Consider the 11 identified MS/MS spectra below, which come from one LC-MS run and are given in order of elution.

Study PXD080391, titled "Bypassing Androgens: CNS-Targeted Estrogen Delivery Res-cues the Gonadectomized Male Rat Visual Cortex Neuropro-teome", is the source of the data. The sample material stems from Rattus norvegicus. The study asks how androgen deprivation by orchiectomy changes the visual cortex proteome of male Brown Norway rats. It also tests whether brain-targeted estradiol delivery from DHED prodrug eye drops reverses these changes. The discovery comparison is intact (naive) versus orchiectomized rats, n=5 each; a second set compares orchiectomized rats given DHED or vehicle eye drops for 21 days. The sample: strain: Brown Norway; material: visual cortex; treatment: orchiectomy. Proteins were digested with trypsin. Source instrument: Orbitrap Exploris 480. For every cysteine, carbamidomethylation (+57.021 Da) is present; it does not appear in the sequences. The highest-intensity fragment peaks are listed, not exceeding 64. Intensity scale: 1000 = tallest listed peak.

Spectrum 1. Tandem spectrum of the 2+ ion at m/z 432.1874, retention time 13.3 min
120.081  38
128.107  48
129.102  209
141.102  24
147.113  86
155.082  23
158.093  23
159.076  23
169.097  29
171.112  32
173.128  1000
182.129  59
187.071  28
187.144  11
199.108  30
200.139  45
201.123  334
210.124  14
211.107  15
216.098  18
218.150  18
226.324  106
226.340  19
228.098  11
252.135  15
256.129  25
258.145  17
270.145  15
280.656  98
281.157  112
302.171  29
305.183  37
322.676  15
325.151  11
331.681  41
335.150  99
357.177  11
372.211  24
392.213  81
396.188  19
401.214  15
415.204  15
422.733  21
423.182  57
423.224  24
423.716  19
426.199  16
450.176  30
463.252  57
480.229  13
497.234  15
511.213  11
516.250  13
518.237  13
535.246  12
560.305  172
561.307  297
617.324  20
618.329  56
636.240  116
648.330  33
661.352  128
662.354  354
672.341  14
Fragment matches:
ion	m/z
y1-17	158.093
a2	200.139
b2-18	210.124
b2-17	211.107
y2	335.150
b4-18	396.188
parent-18^2+	423.182
y3	450.176
b5-18	511.213
y5	636.240
Best hit: QVGEDCR [fairly confident, 90%]
Residues the ladder does not order: Q1-V2, G3-E4, C6-R7
Likely co-fragmented peptide: TVTPASSAK [z=2] - y1 147.113, b2 201.123, y2 218.150, b3 302.171, y3 305.183, y4 392.213, y5 463.252, y6 560.305, y7 661.352

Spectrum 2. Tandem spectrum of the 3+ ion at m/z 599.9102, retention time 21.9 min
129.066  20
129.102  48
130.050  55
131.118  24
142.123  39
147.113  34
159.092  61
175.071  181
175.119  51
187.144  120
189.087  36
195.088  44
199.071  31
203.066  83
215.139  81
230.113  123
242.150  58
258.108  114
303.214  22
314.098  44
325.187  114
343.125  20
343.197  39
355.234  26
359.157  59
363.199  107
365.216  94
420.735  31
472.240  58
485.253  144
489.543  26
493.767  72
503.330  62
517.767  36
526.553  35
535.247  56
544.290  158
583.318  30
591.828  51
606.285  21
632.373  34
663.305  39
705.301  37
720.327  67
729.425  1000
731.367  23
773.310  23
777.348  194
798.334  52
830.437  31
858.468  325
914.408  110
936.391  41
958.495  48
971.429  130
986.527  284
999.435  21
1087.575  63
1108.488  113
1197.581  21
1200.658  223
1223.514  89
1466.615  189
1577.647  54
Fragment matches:
ion	m/z
Imm-W	159.092
a2	175.071
y1	175.119
b2	203.066
b3-18	314.098
y3	363.199
y15^3+	489.543
y5	535.247
y6	606.285
y7	663.305
y14^2+	705.301
y8	720.327
y9	777.348
y16^2+	798.334
y10	914.408
y11	971.429
y12	1108.488
y13	1223.514
y15	1466.615
y16-18	1577.647
Best hit: DSEGWDHGHGGGAGDTSR [confident, 99%]
Source protein: Rabphilin-3A (Rph3a, P47709) | Residues the ladder does not order: D1-S2, G14-D15, T16-S17
Likely co-fragmented peptide: LTQEPESIRK [z=2] - y1 147.113, b2 215.139, y2 303.214, b3 343.197, b4 472.240, y4 503.330, y5 632.373, y6 729.425, y7 858.468, y8 986.527, y9 1087.575

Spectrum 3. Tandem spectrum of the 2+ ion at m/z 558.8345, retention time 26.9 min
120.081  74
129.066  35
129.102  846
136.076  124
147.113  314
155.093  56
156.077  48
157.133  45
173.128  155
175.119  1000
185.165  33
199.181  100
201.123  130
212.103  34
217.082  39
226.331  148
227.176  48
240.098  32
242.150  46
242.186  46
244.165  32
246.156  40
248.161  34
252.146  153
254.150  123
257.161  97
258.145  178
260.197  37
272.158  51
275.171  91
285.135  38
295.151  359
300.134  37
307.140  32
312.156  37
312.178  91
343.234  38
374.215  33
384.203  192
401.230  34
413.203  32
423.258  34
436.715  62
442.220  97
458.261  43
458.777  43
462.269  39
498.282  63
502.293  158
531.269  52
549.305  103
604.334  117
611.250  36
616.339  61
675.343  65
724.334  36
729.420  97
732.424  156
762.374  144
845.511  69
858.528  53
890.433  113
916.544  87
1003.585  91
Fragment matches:
ion	m/z
y1-18	129.102
y1	147.113
a2	173.128
b2	201.123
a3	244.165
b3-18	254.150
y2-18	257.161
y2-17	258.145
b3	272.158
y2	275.171
y7^2+	423.258
internal-LKSE	458.261
y8^2+	458.777
y9^2+	502.293
y5	604.334
b7	729.420
y6	732.424
y7	845.511
y8	916.544
y9	1003.585
Best hit: ISALKSEIQK [confident, 99%]
Source protein: Active breakpoint cluster region-related protein (Abr, A0A0G2JTR4) | Residues the ladder does not order: S6-E7

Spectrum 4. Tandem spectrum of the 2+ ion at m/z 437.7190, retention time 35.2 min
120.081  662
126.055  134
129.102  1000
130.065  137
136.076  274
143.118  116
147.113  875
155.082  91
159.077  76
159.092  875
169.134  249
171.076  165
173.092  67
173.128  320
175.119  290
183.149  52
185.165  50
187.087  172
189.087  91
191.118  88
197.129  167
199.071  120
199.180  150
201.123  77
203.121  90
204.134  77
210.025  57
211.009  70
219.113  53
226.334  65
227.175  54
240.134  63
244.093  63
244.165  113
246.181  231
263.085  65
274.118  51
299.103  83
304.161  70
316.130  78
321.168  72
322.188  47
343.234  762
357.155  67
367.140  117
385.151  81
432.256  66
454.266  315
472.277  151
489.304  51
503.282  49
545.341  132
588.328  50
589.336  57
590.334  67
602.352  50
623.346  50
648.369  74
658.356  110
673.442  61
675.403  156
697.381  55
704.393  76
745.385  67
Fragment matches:
ion	m/z
y1-18	129.102
y1	147.113
Imm-W	159.092
a2	189.087
b2-18	199.071
y2	246.181
y5-17^2+	321.168
y3	343.234
b3-18	385.151
y4-18	454.266
y4	472.277
y5	658.356
y6	745.385
Best hit: ESWEPVK [confident, 99%]
Source protein: Calcium dependent secretion activator (Cadps, A0A8I6B2G7) | Residues the ladder does not order: none

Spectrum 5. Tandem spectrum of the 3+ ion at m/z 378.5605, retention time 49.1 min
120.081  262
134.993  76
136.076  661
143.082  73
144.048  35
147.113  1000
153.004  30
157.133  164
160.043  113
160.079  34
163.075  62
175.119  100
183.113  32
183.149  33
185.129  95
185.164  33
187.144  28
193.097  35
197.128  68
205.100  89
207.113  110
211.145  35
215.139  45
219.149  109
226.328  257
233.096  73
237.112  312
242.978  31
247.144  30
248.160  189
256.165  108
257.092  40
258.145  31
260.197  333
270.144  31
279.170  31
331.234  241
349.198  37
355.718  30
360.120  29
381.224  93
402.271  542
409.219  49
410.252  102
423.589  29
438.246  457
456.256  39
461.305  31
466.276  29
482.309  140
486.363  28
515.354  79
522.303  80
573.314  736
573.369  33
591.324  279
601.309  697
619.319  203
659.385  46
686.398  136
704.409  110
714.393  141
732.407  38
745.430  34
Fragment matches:
ion	m/z
Imm-Y	136.076
internal-AA	143.082
y1	147.113
internal-LA-28	157.133
internal-LA	185.129
a2	215.139
internal-LAA	256.165
y2	260.197
y3	331.234
b3-18	381.224
y4	402.271
b4-18	438.246
b4	456.256
y5	515.354
a5	591.324
b5-18	601.309
b5	619.319
a6	704.409
b6-18	714.393
b6	732.407
Best hit: ELRGYLAAIK [confident, 99%]
Source protein: Amphiphysin (Amph, O08838) | Residues the ladder does not order: E1-G4

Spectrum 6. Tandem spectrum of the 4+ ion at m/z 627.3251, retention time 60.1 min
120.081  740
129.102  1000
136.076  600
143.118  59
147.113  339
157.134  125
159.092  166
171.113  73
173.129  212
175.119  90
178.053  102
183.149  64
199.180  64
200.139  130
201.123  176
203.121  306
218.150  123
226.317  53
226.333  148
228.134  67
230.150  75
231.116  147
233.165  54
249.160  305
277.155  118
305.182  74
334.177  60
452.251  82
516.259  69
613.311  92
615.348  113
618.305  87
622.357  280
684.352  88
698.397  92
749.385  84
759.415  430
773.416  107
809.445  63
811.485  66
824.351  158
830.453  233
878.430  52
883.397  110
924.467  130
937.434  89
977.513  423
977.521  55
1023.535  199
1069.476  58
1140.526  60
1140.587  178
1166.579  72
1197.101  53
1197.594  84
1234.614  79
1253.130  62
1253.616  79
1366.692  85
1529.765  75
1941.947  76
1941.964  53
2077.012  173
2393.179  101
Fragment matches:
ion	m/z
Imm-F	120.081
y1-18	129.102
Imm-Y	136.076
internal-GL-28	143.118
y1	147.113
internal-GL	171.113
a2	173.129
y2-18	200.139
b2	201.123
y2	218.150
internal-TK	230.150
internal-LY-28	249.160
internal-LY	277.155
y3	305.182
y4	452.251
b11-18^2+	618.305
y6	622.357
y7	759.415
y8	830.453
y9	977.521
y10	1140.587
y21^2+	1197.101
y21^2+ isotope	1197.594
b11	1253.616
b12	1366.692
b13	1529.765
b17	1941.947
y18	2077.012
y21	2393.179
Best hit: ISTKPRDPDNELYFAHGLFSAK [confident, 99%]
Source protein: Phosphatidylinositol-specific phospholipase C, X domain containing 3 (Plcxd3, D4A1H2) | Residues the ladder does not order: T3-K4, P5-E11

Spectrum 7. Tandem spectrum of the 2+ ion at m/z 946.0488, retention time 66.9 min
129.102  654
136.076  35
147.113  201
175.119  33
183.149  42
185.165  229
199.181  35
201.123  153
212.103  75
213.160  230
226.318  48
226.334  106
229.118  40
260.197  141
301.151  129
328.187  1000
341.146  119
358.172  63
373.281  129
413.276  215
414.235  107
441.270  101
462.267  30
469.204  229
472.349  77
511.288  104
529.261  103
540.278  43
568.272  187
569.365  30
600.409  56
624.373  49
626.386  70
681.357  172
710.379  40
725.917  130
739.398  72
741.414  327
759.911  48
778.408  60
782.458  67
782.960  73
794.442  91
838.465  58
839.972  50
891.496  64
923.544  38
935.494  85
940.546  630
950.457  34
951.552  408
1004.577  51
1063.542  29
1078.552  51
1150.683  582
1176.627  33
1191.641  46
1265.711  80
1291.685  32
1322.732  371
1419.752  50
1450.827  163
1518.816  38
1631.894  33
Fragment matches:
ion	m/z
y1-18	129.102
y1	147.113
a2	185.165
internal-DI-28	201.123
internal-PN	212.103
b2	213.160
internal-DI	229.118
y2	260.197
internal-KGD	301.151
b3	328.187
internal-PNE	341.146
y3	373.281
a4	413.276
internal-DIKG	414.235
b4	441.270
y8-17^2+	462.267
internal-PNEQ	469.204
y4	472.349
internal-PNEQV	568.272
b5	569.365
y5	600.409
b6	626.386
internal-PNEQVL	681.357
b13^2+	710.379
y13^2+	725.917
b7	741.414
b14^2+	759.911
y14^2+	782.458
y14^2+ isotope	782.960
b8	838.465
y15^2+	839.972
y8	940.546
b9	951.552
y10	1150.683
y11	1265.711
b12	1291.685
y12	1322.732
b13	1419.752
y13	1450.827
b14	1518.816
b15	1631.894
Best hit: LVDIKGDPIPNEQVLIK [confident, 99%]
Residues the ladder does not order: L1-V2, P10-E12

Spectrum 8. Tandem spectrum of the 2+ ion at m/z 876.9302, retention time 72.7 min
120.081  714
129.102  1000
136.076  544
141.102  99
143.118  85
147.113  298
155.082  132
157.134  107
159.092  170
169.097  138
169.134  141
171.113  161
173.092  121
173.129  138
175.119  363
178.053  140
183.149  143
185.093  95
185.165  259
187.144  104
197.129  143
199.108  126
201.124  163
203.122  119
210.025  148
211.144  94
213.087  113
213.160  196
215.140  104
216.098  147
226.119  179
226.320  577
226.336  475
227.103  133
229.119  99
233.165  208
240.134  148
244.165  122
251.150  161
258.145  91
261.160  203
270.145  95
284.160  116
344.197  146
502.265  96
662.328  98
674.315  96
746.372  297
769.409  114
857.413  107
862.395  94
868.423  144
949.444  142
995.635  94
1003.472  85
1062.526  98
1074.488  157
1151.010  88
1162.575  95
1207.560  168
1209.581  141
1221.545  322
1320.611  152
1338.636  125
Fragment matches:
ion	m/z
Imm-F	120.081
y1-18	129.102
y1	147.113
a2	233.165
y2-18	258.145
b2	261.160
b3-18	344.197
y4-18	502.265
y6	746.372
parent-17^2+	868.423
y8	1003.472
y10	1221.545
y11	1320.611
Best hit: FLTAVSMEQPEMLEK [fairly confident, 90%]
Source protein: Glutathione S-transferase kappa 1 (Gstk1, P24473) | Residues the ladder does not order: F1-L2, T3-A4, S6-M7, E8-Q9, P10-E14

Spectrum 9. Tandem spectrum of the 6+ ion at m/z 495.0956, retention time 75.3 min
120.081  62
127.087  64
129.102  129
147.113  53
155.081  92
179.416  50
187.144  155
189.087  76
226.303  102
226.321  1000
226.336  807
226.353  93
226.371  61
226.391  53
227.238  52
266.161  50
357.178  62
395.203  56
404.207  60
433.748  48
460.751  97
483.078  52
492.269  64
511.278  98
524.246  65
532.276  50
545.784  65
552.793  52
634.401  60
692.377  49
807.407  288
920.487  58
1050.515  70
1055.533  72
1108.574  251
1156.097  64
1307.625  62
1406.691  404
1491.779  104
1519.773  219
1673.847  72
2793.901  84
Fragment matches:
ion	m/z
y1-18	129.102
y1	147.113
y2-18	266.161
b4	357.178
y7-18^2+	395.203
y7^2+	404.207
y8^2+	460.751
y4	492.269
y9^2+	511.278
b11^2+	532.276
y10-18^2+	545.784
y7	807.407
y8	920.487
y10	1108.574
b14	1406.691
a15	1491.779
b15	1519.773
b17	1673.847
Best hit: VADALAKAADHVEDLPGALSTLSDLHAHK [fairly confident, 90%]
Residues the ladder does not order: V1-A4, L5-H11, V12-D14, P16-G17, A18-L19, S23-L25, H26-H28

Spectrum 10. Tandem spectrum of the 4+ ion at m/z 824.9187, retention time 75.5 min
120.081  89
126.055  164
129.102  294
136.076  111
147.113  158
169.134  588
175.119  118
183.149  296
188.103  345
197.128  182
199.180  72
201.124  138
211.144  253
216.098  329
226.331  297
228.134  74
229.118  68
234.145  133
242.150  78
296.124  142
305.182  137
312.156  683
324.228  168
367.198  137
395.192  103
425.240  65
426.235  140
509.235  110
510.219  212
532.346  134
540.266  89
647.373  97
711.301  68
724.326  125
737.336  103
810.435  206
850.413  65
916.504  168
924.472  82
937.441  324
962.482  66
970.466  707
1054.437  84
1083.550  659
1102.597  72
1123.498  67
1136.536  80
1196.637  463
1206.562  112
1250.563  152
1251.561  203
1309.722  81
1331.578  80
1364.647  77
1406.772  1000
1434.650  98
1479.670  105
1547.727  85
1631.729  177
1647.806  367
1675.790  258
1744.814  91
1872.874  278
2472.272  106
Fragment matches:
ion	m/z
y1-18	129.102
Imm-Y	136.076
y1	147.113
internal-PV-28	169.134
internal-PL-28	183.149
a2	188.103
internal-PV	197.128
internal-SL	201.124
internal-PL	211.144
b2	216.098
internal-DI	229.118
y2	234.145
internal-LQ	242.150
b3-17	296.124
y3	305.182
internal-PVD	312.156
internal-PLL	324.228
b4-17	395.192
internal-PVDI	425.240
internal-PSLQ	426.235
b5-18	509.235
b5-17	510.219
y5	532.346
internal-PVDID	540.266
y6	647.373
b14-18^2+	724.326
y7	810.435
y16^2+	916.504
b18-17^2+	937.441
y26^3+	962.482
y8	970.466
y9	1083.550
y10	1196.637
y11	1309.722
y12	1406.772
b16-18	1631.729
b17-18	1744.814
b18-18	1872.874
Best hit: QSPVDIDTGTAQHDPSLQPLLICYDKVASK [fairly confident, 90%]
Source protein: Carbonic anhydrase 2 (Ca2, P27139) | Residues the ladder does not order: Q1-S2, P3-V4, D5-D14, P15-Q18, K26-V27

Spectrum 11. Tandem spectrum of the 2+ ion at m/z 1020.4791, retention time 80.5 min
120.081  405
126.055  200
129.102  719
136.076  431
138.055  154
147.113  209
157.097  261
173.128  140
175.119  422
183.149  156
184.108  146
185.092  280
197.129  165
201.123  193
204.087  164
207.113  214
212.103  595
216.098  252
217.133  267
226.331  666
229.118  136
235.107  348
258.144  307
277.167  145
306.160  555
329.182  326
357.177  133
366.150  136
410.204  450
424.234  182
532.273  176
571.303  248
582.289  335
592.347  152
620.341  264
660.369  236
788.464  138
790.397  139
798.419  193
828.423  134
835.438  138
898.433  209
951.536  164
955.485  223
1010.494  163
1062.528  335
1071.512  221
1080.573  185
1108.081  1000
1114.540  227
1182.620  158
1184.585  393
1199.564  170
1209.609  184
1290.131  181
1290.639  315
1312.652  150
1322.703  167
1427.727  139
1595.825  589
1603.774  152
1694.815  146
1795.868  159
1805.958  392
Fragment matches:
ion	m/z
Imm-F	120.081
y1-18	129.102
Imm-Y	136.076
y1	147.113
y2-17	201.123
a2	207.113
b2	235.107
b3	366.150
y5	582.289
y7	828.423
y9	1071.512
y10	1199.564
y11	1312.652
y14	1603.774
Best hit: YAMAGSFLQDQFVSNYAK [confident, 99%]
Source protein: T-box brain transcription factor 1 (Tbr1, D4A6N8) | Residues the ladder does not order: Y1-A2, G5-F7, D10-Q11, F12-V13, S14-A17